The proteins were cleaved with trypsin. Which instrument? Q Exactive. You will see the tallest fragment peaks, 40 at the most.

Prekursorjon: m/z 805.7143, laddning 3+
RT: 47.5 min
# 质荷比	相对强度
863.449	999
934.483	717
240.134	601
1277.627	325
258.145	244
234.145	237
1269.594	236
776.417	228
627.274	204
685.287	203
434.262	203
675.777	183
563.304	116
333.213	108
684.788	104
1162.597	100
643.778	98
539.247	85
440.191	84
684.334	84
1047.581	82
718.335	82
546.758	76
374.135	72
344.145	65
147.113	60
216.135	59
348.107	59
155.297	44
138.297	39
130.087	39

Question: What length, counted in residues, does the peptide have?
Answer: Its length is 21 residues.

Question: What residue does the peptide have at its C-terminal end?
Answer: It is lysine (K).

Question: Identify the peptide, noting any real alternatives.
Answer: EKSEM[Oxidation]KM[Oxidation]EIDDLASNVETVSK (prob. 0.99)

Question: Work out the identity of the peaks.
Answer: 147.113 -> y1 +K | 234.145 -> y2 +S | 333.213 -> y3 +V | 434.262 -> y4 +T | 563.304 -> y5 +E | 776.417 -> y7 +NV | 863.449 -> y8 +S | 934.483 -> y9 +A | 1162.597 -> y11 +DL | 1277.627 -> y12 +D | 258.145 -> b2 +EK | 627.274 -> b10++ | 684.788 -> b11++ +D | 130.087 -> y1-NH3 | 216.135 -> y2-H2O | 240.134 -> b2-H2O | 675.777 -> b11-H2O++ | 344.145 -> IDD internal

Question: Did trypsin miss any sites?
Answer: After K2 and K6; 2 in total.

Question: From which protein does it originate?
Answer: Myosin-2 (Myh2, G3UW82), residues 1227 to 1247.